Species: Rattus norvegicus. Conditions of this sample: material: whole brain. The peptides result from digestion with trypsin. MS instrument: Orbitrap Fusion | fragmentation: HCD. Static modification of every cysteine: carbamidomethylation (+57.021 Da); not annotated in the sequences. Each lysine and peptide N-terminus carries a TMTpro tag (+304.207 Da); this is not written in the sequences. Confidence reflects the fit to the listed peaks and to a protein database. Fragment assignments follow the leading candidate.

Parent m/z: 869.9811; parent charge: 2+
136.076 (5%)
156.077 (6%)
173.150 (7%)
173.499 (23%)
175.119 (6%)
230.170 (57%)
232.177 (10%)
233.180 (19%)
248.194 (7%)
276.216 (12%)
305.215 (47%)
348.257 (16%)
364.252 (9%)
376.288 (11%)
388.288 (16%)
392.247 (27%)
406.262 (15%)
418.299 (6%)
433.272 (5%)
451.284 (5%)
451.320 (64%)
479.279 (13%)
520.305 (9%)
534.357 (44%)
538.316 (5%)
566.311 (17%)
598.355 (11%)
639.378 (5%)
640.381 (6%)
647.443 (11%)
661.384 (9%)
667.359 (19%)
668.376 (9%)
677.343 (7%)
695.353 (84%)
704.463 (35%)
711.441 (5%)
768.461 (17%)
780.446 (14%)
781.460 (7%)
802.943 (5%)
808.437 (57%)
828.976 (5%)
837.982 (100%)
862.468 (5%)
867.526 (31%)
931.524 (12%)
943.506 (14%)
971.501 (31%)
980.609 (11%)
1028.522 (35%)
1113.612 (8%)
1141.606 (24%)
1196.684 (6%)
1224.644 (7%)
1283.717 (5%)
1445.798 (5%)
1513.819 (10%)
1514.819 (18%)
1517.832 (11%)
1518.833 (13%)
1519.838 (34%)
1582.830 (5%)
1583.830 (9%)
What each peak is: 451.320 y1 | 598.355 y2 | 711.441 y3 | 768.461 y4 | 931.524 y5 | 392.247 b1 | 479.279 b2 | 566.311 b3 | 695.353 b4 | 808.437 b5 | 971.501 b6 | 1028.522 b7 | 1141.606 b8 | 534.357 y2-CH4SO | 647.443 y3-CH4SO | 704.463 y4-CH4SO | 867.526 y5-CH4SO | 980.609 y6-CH4SO | 1196.684 y8-CH4SO | 1283.717 y9-CH4SO | 677.343 b4-H2O | 1224.644 b9-CH4SO | 364.252 a1 | 451.284 a2 | 538.316 a3 | 667.359 a4 | 780.446 a5 | 943.506 a6 | 1113.612 a8 | 837.982 precursor-CH4SO²⁺ | 136.076 imm. Y | 305.215 whole tag
Top candidate: SSSEIYGLM(ox)K
Posterior probability: 99%
Alternative assignments: n/a
PTMs: oxidation on M9
Calculated monoisotopic mass: 1737.9468 Da
Error: +0.5 ppm